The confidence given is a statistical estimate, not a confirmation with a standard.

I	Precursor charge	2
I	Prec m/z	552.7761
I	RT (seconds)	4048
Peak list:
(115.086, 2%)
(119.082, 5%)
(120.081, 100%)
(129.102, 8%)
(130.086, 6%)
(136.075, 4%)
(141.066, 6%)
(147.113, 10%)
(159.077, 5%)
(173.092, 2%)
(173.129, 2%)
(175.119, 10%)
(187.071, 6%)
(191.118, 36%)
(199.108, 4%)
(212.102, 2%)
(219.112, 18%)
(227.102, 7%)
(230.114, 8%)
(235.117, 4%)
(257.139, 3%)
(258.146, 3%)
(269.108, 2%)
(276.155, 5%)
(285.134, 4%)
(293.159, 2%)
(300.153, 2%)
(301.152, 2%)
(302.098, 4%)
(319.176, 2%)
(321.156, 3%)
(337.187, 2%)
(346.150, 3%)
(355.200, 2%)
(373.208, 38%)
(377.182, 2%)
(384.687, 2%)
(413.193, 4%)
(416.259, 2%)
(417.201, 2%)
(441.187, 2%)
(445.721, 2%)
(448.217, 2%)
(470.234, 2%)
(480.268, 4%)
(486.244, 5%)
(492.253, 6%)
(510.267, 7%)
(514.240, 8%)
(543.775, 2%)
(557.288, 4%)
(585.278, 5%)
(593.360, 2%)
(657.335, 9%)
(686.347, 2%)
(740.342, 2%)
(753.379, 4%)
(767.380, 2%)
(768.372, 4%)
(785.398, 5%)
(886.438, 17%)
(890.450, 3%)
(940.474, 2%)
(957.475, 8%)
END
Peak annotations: 120.081 = F immonium, 129.102 = y(1)-H2O, 130.086 = y(1)-NH3, 147.113 = y(1), 173.092 = int(AT), 191.118 = a(2), 199.108 = int(PE-CO), 212.102 = int(TQ-H2O), 219.112 = b(2), 227.102 = int(PE), 230.114 = int(TQ), 235.117 = int(HP), 257.139 = int(FH-CO), 258.146 = y(2)-H2O, 276.155 = y(2), 285.134 = int(FH), 301.152 = int(ATQ), 355.200 = y(3)-H2O, 373.208 = y(3), 377.182 = int(TQF), 384.687 = y(6)-NH3^2, 413.193 = int(QFH), 448.217 = b(4), 470.234 = y(8)-H2O^2, 492.253 = y(4)-H2O, 510.267 = y(4), 514.240 = int(TQFH), 543.775 = p-H2O^2, 657.335 = y(5), 767.380 = y(6)-H2O, 768.372 = y(6)-NH3, 785.398 = y(6), 886.438 = y(7), 957.475 = y(8)
Proposed sequence: FATQFHPEK
P(correct): 0.99
Modifications: none | Elemental formula: C52H73N13O14 | Monoisotopic mass: 1103.5400 Da | Mass error: -2.1 ppm | Matched intensity: 78% | Bonds covered: 8 of 8 | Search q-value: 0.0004 | Protein: Imidazole glycerol phosphate synthase subunit HisH (hisH, Q1LIB0) | Protein's organism: Cupriavidus metallidurans | Observed mass: 1103.538 Da | Specificity: one end was not made by the enzyme | Residues whose order the peaks leave open: none

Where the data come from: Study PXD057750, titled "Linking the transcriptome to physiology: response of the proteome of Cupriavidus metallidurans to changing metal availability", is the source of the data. The sample under study is from Cupriavidus metallidurans CH34. Recorded for this sample: medium: Tris-buffered mineral salt medium with sodium gluconate. enzyme=trypsin. Acquisition details: instrument Orbitrap Exploris 480, fragmentation HCD.